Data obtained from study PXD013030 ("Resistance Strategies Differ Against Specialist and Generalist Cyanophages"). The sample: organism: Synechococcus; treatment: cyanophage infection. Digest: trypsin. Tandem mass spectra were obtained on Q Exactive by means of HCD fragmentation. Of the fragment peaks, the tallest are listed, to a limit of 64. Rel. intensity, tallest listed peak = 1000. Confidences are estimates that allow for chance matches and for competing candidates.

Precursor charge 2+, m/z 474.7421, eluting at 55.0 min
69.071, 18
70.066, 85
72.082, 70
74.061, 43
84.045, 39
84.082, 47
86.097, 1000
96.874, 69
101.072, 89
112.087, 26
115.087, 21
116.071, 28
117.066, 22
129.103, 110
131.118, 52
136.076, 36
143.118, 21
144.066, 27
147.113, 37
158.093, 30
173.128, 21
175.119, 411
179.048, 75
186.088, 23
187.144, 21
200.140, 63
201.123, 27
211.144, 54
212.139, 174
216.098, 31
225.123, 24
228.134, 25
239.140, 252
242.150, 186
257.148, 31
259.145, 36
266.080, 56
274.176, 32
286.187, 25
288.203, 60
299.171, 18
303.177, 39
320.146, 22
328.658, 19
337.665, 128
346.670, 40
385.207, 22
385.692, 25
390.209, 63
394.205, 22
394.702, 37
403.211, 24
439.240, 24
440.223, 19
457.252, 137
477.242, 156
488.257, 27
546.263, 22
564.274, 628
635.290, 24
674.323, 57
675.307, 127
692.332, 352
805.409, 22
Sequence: [+42.0106]-TIQSSSQR
Confidence: almost certain
Lower-ranked matches: none in contention
Theoretical neutral mass: 947.4672 Da; Mass error: +2.6 ppm
Peak assignments: 175.119 y1 | 303.177 y2 | 390.209 y3 | 477.242 y4 | 564.274 y5 | 692.332 y6 | 346.670 y6 2+ | 805.409 y7 | 403.211 y7 2+ | 144.066 b1 | 257.148 b2 | 385.207 b3 | 158.093 y1-NH3 | 546.263 y5-H2O | 674.323 y6-H2O | 675.307 y6-NH3 | 337.665 y6-H2O 2+ | 394.205 y7-H2O 2+ | 394.702 y7-NH3 2+ | 239.140 b2-H2O | 116.071 a1 | 216.098 internal QS | 242.150 internal IQ | 74.061 imm(T) | 84.045 imm(Q-NH3) | 86.097 imm(L/I) | 101.072 imm(Q) | 112.087 imm(R-NH3)